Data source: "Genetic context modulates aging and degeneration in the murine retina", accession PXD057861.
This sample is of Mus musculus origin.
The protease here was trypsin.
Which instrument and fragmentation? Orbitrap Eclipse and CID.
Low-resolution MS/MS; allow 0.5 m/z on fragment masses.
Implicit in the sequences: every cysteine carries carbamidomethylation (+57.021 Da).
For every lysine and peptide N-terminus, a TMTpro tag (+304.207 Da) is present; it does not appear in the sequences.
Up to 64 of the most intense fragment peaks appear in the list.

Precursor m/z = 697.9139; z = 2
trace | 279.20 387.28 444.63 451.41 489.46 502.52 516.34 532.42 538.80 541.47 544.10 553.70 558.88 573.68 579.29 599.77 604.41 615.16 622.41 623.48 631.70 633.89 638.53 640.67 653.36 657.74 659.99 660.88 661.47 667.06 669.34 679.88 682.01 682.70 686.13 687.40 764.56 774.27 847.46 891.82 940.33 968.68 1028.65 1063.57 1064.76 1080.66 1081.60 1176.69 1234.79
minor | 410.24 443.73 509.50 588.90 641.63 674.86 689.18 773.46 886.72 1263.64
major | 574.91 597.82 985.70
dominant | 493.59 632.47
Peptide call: GAVGALLVYDI (prob. 0.99)
Modified residues: only the fixed ones
Elemental formula: C59[13C]7H108N12[15N]2O18
Calculated mass: 1393.8142 Da
Explained intensity: 23%
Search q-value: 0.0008
Precursor neutral mass: 1393.813 Da
Identified fragments:
| m/z | ion |
|---|---|
| 410.24 | y3+ |
| 509.50 | y4+ |
| 532.42 | b3+ |
| 604.41 | y5-H2O+ |
| 622.41 | y5+ |
| 689.18 | parent-H2O++ |
| 773.46 | b6+ |
| 774.27 | b6+ M+1 |
| 886.72 | b7+ |
| 985.70 | b8+ |
| 1263.64 | b10+ |